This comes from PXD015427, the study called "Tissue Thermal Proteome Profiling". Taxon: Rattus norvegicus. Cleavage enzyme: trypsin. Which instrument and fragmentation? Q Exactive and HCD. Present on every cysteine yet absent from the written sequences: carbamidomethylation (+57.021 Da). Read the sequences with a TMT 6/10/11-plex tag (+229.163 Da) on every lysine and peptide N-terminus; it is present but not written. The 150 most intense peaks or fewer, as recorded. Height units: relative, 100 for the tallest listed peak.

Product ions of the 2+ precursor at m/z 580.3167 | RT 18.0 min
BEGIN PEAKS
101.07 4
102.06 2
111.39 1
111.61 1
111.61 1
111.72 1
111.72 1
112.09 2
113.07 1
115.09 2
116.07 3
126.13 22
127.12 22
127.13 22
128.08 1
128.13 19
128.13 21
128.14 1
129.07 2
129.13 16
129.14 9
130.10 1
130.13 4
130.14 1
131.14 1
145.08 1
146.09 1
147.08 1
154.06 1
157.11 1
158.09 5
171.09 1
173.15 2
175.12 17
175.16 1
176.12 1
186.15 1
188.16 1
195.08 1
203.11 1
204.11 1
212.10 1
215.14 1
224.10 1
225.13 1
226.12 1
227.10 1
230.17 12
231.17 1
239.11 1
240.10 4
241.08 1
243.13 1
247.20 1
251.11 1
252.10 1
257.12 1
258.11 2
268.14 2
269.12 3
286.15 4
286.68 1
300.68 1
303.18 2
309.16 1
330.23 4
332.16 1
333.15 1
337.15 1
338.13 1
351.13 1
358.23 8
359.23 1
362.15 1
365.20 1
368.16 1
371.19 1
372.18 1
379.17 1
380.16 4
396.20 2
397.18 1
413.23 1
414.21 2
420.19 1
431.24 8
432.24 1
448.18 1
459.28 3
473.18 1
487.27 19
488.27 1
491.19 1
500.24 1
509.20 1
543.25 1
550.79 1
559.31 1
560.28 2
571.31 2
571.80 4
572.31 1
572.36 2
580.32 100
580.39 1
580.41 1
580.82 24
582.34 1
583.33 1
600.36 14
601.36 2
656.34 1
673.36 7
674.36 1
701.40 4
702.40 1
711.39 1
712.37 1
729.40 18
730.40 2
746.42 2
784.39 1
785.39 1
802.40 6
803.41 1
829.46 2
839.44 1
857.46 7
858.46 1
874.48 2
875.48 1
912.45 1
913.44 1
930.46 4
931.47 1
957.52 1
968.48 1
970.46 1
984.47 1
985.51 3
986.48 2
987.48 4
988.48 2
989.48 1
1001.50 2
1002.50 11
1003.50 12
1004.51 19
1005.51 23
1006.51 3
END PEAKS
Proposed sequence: QELEQQR
Chance of being right: 0.99
Other possibilities: none
Mods: only the fixed ones
Mass error: -0.6 ppm
Bond coverage: 6 of 6
Explained peaks: 580.32 prec++, 580.82 prec++ isotope, 126.13 reporter, 127.12 reporter, 127.13 reporter, 128.13 reporter, 128.13 reporter, 487.27 b2, 729.40 b4, 175.12 y1, 129.13 reporter, 600.36 b3, 230.17 whole tag, 129.14 reporter, 431.24 y3, 358.23 b1, 857.46 b5, 673.36 y5, 802.40 y6, 158.09 y1-NH3, 240.10 internal-EQ-H2O, 330.23 a1, 101.07 Imm-Q, 571.80 prec-NH3++, 286.15 y2-NH3, 701.40 a4, 130.13 reporter, 459.28 a2, 112.09 Imm-R-NH3, 102.06 Imm-E, 572.36 a3, 414.21 y3-NH3, 303.18 y2, 829.46 a5, 560.28 y4, 730.40 b4 isotope, 571.31 prec-H2O++, 258.11 internal-EQ, 601.36 b3 isotope, 488.27 b2 isotope, 130.14 reporter, 858.46 b5 isotope, 257.12 internal-QQ, 413.23 y3-H2O, 674.36 y5 isotope, 572.31 prec-NH3++ isotope, 131.14 reporter, 432.24 y3 isotope, 803.41 y6 isotope, 784.39 y6-H2O, 243.13 internal-EL, 157.11 y1-H2O, 839.44 b5-H2O, 231.17 whole tag isotope, 500.24 internal-ELEQ, 702.40 a4 isotope, 656.34 y5-NH3, 371.19 internal-LEQ, 359.23 b1 isotope, 583.33 b3-NH3, 711.39 b4-H2O, 215.14 internal-EL-CO, 712.37 b4-NH3, 176.12 y1 isotope, 582.34 b3-H2O, 372.18 internal-ELE, 543.25 y4-NH3, 968.48 b6-NH3, 128.14 reporter, 785.39 y6-NH3